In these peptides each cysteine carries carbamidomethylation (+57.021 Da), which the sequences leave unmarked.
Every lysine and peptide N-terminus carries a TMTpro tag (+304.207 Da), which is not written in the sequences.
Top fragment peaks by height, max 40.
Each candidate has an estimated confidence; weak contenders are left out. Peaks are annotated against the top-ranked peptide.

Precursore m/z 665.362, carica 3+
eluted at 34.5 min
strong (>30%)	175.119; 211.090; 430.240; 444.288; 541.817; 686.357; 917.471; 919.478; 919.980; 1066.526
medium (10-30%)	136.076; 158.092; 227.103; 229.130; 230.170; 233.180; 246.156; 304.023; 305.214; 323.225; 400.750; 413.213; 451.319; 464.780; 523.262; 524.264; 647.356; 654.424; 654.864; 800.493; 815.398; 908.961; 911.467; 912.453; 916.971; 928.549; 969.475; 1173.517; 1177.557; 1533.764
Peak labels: [(158.092, "y1-NH3"), (175.119, "y1"), (227.103, "PE internal"), (229.130, "y2-NH3"), (246.156, "y2"), (305.214, "tag ion"), (400.750, "b4^2"), (413.213, "y4-NH3"), (430.240, "y4"), (464.780, "b5^2"), (541.817, "b7^2"), (654.424, "b3-NH3"), (654.864, "b9^2"), (686.357, "y6"), (800.493, "b4"), (815.398, "y7"), (912.453, "y8"), (928.549, "b5"), (969.475, "y9"), (1066.526, "y10"), (1177.557, "y11-NH3"), (1533.764, "y14")]
First choice: RPLEQPGPEQQPSAR
Probability: 0.99
Modified residues: only the fixed ones
Elemental formula: C79[13C]7H141N25[15N]2O27
Calculated mass: 1993.0666 Da
Backbone bonds with an ion: 10 of 14
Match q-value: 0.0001
Protein: Vinexin (Sorbs3, A6HTJ5)
Residues: 365-379
Taxon: Rattus norvegicus
Precursor neutral mass: 1993.064 Da
Residues the ladder does not order: P2-E4, P12-S13

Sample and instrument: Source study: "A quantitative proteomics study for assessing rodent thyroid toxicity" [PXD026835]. The sample was obtained from Rattus norvegicus. Sample details: strain: Wistar (RjHan:WI), male; material: liver; fraction: 2. The digesting enzyme was trypsin. The instrument was Q Exactive HF, and the fragmentation method was HCD.